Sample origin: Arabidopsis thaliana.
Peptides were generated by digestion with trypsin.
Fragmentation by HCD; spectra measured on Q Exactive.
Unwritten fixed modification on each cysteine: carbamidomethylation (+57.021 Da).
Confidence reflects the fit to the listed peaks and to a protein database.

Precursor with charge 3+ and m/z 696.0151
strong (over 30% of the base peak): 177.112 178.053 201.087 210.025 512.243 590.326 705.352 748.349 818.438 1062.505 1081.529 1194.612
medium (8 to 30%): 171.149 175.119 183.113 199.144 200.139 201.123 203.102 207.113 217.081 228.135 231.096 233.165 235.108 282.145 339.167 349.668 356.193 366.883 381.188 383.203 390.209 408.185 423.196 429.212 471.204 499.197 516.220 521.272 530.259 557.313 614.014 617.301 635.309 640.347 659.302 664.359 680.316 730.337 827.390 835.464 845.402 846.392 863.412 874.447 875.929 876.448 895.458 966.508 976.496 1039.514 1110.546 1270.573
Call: QVQCISFIAYKPPSFTEA
Confidence: good, 90%
Modifications: only the fixed ones | Elemental formula: C96H144N22O28S | Theoretical neutral mass: 2085.0241 Da | Error: -0.3 ppm | Bonds covered: 8 of 17 | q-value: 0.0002 | Neutral mass: 2085.023 Da
Peaks accounted for: 200.139 [a2], 201.087 [y2-H2O], 228.135 [b2], 282.145 [PPS internal], 339.167 [b3-NH3], 356.193 [b3], 429.212 [PPSF internal], 499.197 [b4-NH3], 516.220 [b4], 530.259 [PPSFT internal], 659.302 [PPSFTE internal], 730.337 [y7-H2O], 748.349 [y7], 845.402 [b7-H2O], 846.392 [b7-NH3], 863.412 [b7], 876.448 [y8], 976.496 [b8], 1039.514 [y9], 1110.546 [y10]